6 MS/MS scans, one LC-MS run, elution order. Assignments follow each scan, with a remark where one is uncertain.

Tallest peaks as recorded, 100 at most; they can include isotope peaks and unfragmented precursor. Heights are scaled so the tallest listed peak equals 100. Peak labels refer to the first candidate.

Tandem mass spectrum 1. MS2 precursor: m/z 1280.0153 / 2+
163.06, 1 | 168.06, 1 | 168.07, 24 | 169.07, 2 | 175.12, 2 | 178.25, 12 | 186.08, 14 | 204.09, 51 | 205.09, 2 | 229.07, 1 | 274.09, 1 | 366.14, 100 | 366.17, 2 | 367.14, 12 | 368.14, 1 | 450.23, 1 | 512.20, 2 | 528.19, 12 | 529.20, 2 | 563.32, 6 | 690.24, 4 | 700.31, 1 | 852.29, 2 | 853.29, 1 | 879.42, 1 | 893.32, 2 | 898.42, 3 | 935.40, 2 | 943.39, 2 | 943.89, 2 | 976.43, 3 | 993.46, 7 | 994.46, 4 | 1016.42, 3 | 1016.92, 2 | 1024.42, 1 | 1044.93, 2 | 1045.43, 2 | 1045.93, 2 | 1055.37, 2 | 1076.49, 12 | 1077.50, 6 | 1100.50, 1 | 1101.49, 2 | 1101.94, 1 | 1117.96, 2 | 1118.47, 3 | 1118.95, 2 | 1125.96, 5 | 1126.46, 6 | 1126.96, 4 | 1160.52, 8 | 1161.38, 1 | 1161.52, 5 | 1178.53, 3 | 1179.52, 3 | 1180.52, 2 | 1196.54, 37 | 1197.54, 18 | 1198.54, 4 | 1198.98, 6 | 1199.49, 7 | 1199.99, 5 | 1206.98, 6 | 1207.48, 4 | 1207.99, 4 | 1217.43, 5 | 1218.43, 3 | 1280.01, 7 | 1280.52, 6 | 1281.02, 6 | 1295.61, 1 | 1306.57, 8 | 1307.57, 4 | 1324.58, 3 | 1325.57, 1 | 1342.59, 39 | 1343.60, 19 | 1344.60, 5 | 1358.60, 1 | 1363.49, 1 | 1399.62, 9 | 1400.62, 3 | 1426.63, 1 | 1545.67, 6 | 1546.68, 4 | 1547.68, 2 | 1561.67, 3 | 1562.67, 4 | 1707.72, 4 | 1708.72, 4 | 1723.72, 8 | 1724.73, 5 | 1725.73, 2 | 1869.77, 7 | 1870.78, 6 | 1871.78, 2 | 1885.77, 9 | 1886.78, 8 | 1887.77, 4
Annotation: y1 +R 175.12 | y4 +SST 450.23 | y5 +I 563.32 | y8 +NSD 879.42 | ox HexNAc-2H2O 168.07 | ox HexNAc-H2O 186.08 | ox HexNAc 204.09 | ox HexHexNAc 366.14 | ox HexHexNAcFuc 512.20 | ox Hex2HexNAc 528.19 | Y2^2+ 700.31 | Y5^2+ 943.39 | Y0 993.46 | Y1 1196.54 | Y1+Fuc 1342.59 | Y2 1399.62 | Y2+Fuc 1545.67 | Y3 1561.67 | Y4 1723.72 | Y5 1885.77 | p^2+ 1280.01 | ox HexNAc-2H2O isotope 169.07 | ox HexNAc isotope 205.09 | ox HexHexNAc isotope 367.14 | ox HexHexNAc 2nd isotope 368.14 | ox Hex2HexNAc isotope 529.20 | Y5^2+ isotope 943.89 | Y0 isotope 994.46 | Y1 isotope 1197.54 | Y1 2nd isotope 1198.54 | p^2+ isotope 1280.52 | p^2+ 2nd isotope 1281.02 | Y1+Fuc isotope 1343.60 | Y1+Fuc 2nd isotope 1344.60 | Y2 isotope 1400.62 | Y2+Fuc isotope 1546.68 | Y2+Fuc 2nd isotope 1547.68 | Y3 isotope 1562.67 | Y4 isotope 1724.73 | Y4 2nd isotope 1725.73 | Y5 isotope 1886.78 | Y5 2nd isotope 1887.77
Sequence: N[Glycan:HexNAc3Hex5Fuc1]NSDISSTR
Probability: 90%
Modified residues: an N-glycan of composition HexNAc3Hex5Fuc1 on N1
Calculated mass: 2558.0124 Da
Bond coverage: 4 of 8
Species: Homo sapiens

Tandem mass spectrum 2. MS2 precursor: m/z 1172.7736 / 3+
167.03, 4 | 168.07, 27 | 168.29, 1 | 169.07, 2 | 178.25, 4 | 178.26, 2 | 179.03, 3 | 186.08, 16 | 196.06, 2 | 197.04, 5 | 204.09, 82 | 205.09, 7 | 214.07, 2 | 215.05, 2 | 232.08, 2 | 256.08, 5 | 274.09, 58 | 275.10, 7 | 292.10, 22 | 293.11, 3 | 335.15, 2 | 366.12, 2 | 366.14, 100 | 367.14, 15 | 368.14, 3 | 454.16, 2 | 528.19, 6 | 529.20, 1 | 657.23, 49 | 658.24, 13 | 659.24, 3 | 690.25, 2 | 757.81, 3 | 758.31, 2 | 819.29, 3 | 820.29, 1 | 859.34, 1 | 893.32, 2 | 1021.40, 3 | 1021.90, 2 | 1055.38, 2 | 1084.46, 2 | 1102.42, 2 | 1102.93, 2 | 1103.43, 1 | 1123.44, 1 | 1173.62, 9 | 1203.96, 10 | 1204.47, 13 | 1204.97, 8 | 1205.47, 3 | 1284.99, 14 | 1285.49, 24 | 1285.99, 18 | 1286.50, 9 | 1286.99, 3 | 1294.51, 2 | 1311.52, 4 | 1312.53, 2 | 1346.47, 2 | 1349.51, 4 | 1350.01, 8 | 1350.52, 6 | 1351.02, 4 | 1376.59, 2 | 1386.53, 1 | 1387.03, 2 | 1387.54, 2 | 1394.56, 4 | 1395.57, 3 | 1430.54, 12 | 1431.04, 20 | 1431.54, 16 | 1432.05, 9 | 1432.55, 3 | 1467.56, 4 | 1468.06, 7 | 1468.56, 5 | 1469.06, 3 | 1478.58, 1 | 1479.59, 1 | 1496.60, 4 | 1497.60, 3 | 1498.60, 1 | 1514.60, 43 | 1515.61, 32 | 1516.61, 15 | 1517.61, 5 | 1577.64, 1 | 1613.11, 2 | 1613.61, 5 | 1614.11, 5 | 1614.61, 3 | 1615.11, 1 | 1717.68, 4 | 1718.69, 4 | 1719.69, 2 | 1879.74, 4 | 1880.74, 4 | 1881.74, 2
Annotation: no ion series assigned
Sequence: none found

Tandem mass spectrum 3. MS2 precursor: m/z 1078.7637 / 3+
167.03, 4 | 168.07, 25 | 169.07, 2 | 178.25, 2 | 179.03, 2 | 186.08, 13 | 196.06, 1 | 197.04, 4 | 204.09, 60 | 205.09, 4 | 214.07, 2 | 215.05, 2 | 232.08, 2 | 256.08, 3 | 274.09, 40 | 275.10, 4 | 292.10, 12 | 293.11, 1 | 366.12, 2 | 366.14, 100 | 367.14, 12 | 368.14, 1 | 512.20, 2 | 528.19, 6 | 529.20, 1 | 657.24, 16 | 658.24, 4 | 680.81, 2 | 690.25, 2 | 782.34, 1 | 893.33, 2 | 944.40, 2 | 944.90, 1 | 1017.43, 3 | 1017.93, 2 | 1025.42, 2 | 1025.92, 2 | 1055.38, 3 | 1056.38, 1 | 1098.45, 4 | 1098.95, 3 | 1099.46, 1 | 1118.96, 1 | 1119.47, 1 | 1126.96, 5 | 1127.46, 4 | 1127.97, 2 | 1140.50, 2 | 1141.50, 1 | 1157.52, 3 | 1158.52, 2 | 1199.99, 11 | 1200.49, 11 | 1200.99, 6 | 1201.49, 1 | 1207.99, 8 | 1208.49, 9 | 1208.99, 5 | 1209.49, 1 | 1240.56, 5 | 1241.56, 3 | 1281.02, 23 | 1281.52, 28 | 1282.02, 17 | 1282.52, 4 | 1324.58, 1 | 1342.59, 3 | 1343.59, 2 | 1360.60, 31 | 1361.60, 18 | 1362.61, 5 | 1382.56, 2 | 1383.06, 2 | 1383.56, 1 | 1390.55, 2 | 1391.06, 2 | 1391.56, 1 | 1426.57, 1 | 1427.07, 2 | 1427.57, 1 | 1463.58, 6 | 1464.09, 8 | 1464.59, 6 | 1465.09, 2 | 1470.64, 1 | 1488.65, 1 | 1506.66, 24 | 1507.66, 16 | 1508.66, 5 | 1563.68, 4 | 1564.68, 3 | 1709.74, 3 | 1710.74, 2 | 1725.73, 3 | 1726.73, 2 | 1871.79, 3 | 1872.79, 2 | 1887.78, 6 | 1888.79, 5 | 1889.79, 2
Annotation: no ion series assigned
Sequence: not identified

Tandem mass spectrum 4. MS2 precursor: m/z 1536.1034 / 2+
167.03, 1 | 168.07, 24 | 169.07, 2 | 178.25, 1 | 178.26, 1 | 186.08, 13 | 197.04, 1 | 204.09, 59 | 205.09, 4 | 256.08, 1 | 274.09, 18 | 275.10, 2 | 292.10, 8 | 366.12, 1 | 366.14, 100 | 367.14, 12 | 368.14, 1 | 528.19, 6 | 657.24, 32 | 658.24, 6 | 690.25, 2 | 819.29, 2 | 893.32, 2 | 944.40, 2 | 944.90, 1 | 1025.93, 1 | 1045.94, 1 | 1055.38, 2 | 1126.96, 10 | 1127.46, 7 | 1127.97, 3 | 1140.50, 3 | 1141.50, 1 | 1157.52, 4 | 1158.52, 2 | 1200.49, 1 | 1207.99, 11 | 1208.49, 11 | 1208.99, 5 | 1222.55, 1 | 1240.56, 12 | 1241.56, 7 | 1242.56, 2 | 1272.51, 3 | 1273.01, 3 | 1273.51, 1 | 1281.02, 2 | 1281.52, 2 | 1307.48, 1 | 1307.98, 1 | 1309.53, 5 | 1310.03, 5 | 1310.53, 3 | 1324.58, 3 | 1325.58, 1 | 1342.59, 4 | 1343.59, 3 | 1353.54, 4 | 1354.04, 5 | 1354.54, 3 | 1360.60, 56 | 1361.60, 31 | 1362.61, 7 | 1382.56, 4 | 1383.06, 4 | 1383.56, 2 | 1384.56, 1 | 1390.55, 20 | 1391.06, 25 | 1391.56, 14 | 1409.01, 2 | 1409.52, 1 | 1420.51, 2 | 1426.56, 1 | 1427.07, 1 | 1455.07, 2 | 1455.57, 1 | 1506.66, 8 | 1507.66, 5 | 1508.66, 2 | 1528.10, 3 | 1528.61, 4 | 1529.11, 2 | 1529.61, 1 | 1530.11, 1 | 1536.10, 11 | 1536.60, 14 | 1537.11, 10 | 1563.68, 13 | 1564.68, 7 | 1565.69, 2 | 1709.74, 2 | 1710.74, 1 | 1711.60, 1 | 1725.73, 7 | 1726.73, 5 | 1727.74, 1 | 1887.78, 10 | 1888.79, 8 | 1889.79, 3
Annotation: no ion series assigned
Sequence: no peptide assigned

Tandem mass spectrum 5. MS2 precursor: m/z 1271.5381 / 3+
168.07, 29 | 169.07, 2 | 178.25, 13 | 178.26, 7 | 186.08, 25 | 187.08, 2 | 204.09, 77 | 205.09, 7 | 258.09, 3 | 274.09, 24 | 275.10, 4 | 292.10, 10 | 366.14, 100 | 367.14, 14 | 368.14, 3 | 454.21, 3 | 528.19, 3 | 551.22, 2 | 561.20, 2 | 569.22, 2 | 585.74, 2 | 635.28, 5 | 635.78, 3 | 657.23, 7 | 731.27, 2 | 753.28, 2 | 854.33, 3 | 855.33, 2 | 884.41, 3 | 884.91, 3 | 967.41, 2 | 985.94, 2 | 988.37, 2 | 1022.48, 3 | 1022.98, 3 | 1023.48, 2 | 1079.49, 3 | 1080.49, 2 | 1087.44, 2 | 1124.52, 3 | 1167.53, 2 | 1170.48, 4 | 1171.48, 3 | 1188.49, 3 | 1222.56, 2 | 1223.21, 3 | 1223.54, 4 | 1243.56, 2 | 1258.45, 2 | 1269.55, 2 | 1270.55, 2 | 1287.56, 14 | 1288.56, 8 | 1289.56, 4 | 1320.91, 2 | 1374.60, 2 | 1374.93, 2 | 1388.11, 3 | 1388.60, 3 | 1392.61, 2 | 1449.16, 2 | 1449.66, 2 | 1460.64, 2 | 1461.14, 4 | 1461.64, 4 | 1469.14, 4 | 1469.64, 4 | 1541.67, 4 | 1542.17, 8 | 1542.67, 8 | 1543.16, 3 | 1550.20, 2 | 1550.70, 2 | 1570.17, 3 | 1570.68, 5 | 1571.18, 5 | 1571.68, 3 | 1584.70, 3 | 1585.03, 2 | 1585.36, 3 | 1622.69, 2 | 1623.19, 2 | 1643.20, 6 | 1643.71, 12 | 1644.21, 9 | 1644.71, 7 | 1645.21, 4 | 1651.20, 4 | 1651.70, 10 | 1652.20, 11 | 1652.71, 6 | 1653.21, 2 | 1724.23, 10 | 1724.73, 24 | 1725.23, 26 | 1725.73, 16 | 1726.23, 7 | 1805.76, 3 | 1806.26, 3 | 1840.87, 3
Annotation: y4 551.22 | y6 +SD 753.28 | y7 +T 854.33 | y8 +L 967.41 | y10 +SL 1167.53 | ox HexNAc-2H2O 168.07 | ox HexNAc-H2O 186.08 | ox HexNAc 204.09 | ox HexHexNAc 366.14 | ox Hex2HexNAc 528.19 | Y1^2+ 1022.48 | Y0 1840.87 | ox HexNAc-2H2O isotope 169.07 | ox HexNAc-H2O isotope 187.08 | ox HexNAc isotope 205.09 | ox HexHexNAc isotope 367.14 | ox HexHexNAc 2nd isotope 368.14 | y7 isotope 855.33 | Y1^2+ isotope 1022.98 | Y1^2+ 2nd isotope 1023.48
Sequence: YLPVNSSLLTSDC[Carbamidomethyl]SER, glycosylated (about 1972 Da of glycan, composition uncertain)
Probability: 90%

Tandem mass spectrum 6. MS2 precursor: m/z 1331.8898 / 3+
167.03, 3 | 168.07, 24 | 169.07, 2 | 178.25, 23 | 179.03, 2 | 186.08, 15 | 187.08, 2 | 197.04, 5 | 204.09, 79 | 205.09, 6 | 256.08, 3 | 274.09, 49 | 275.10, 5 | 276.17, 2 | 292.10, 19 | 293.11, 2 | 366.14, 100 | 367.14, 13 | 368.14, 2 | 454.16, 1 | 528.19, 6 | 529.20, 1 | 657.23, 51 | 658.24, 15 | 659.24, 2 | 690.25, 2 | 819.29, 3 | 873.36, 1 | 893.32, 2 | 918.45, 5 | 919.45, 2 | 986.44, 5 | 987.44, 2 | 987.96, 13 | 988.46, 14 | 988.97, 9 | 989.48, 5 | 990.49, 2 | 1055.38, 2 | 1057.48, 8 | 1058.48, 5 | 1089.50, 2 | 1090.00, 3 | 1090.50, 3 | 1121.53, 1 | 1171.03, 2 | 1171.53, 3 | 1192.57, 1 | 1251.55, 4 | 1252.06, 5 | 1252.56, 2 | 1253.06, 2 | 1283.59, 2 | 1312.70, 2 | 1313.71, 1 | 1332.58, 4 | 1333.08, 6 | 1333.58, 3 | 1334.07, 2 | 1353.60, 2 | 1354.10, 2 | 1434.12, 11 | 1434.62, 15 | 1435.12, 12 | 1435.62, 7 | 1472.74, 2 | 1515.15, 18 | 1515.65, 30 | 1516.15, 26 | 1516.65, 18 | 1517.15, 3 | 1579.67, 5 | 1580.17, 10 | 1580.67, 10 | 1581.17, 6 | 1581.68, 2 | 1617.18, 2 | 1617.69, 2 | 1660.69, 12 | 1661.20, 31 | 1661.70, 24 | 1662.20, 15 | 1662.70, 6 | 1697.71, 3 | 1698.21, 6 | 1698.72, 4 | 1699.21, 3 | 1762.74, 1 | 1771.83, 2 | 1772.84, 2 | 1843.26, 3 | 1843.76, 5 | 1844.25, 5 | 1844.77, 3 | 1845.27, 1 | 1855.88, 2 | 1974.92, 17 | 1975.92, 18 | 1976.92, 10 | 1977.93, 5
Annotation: y2 +TR 276.17 | b7 873.36 | b8 +L 986.44 | b9 +A 1057.48 | ox HexNAc-2H2O 168.07 | ox HexNAc-H2O 186.08 | ox HexNAc 204.09 | ox NeuAc-H2O 274.09 | ox NeuAc 292.10 | ox HexHexNAc 366.14 | ox Hex2HexNAc 528.19 | ox HexHexNAcNeuAc 657.23 | Y1^2+ 987.96 | Y2^2+ 1089.50 | Y4^2+ 1251.55 | Y0 1771.83 | Y1 1974.92 | ox HexNAc-2H2O isotope 169.07 | ox HexNAc-H2O isotope 187.08 | ox HexNAc isotope 205.09 | ox NeuAc-H2O isotope 275.10 | ox NeuAc isotope 293.11 | ox HexHexNAc isotope 367.14 | ox HexHexNAc 2nd isotope 368.14 | ox Hex2HexNAc isotope 529.20 | ox HexHexNAcNeuAc isotope 658.24 | ox HexHexNAcNeuAc 2nd isotope 659.24 | b8 isotope 987.44 | Y1^2+ isotope 988.46 | Y1^2+ 2nd isotope 988.97 | b9 isotope 1058.48 | Y2^2+ isotope 1090.00 | Y2^2+ 2nd isotope 1090.50 | Y4^2+ isotope 1252.06 | Y4^2+ 2nd isotope 1252.56 | Y4^2+ 3rd isotope 1253.06 | Y0 isotope 1772.84 | Y1 isotope 1975.92 | Y1 2nd isotope 1976.92 | Y1 3rd isotope 1977.93
Sequence: VC[Carbamidomethyl]QDC[Carbamidomethyl]PLLAPLNDTR plus an N-glycan near 2222 Da; its composition is open
Probability: 90%

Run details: Organism(s): Homo sapiens. Sample details: material: blood plasma IgG; clinical group: healthy control. Protease for the digest: trypsin. Instrument: Orbitrap Fusion Lumos; fragmentation: HCD.